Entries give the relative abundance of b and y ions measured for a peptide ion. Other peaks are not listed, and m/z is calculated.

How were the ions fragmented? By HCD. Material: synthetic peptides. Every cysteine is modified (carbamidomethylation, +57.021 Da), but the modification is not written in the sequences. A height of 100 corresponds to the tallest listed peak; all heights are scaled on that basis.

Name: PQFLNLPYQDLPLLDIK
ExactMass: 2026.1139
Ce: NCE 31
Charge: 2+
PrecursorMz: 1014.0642
mz: [1314.730, 698.445, 226.119, 713.398, 373.187, 600.314, 486.271, 375.224, 811.529, 260.197, 488.308, 147.113, 1427.814, 1541.857, 926.556, 1216.600, 1329.684, 1217.678, 1654.941, 1054.614, 810.451, 1802.010, 601.392, 973.514]
abundance: [100, 87, 75, 62, 58, 38, 28, 25, 24, 20, 18, 14, 14, 14, 12, 12, 10, 7, 6, 5, 4, 4, 2, 1]
assignment: ["y11", "y6", "b2", "b6", "b3", "b5", "b4", "y3", "y7", "y2", "y4", "y1", "y12", "y13", "y8", "b10", "b11", "y10", "y14", "y9", "b7", "y15", "y5", "b8"]

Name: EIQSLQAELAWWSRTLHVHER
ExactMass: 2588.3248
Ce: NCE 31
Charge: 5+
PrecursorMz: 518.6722
mz: [789.408, 753.889, 660.850, 564.302, 526.608, 630.996, 502.929, 845.950, 567.810, 441.220, 540.289, 175.119, 677.348, 458.225, 607.317, 339.178, 243.134, 371.193, 440.902, 910.471, 571.309, 891.480, 270.648, 446.243, 699.367, 770.404, 945.990]
abundance: [100, 89, 88, 55, 51, 45, 44, 38, 36, 34, 24, 20, 20, 17, 16, 15, 12, 11, 11, 11, 5, 5, 4, 4, 4, 4, 4]
assignment: ["y12^2+", "y11^2+", "y10^2+", "y13^3+", "y12^3+", "y15^3+", "y11^3+", "y13^2+", "y9^2+", "y3", "y4", "y1", "y5", "b4", "y14^3+", "y5^2+", "b2", "b3", "y10^3+", "y14^2+", "b5", "y7", "y4^2+", "y7^2+", "b6", "b7", "y15^2+"]

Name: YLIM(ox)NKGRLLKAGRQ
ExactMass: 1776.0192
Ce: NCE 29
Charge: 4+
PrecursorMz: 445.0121
mz: [500.965, 538.659, 147.076, 463.270, 620.883, 694.401, 431.236, 499.815, 277.155, 559.331, 563.862, 360.199, 414.258, 496.771, 280.169, 390.210, 672.415, 750.943]
abundance: [100, 60, 21, 21, 21, 14, 12, 11, 9, 7, 5, 4, 2, 2, 1, 1, 1, 1]
assignment: ["y13^3+", "y14^3+", "y1", "y12^3+", "y11^2+", "y12^2+", "y4", "y9^2+", "b2", "y5", "y10^2+", "y3", "y11^3+", "b8^2+", "y5^2+", "b6^2+", "y6", "y13^2+"]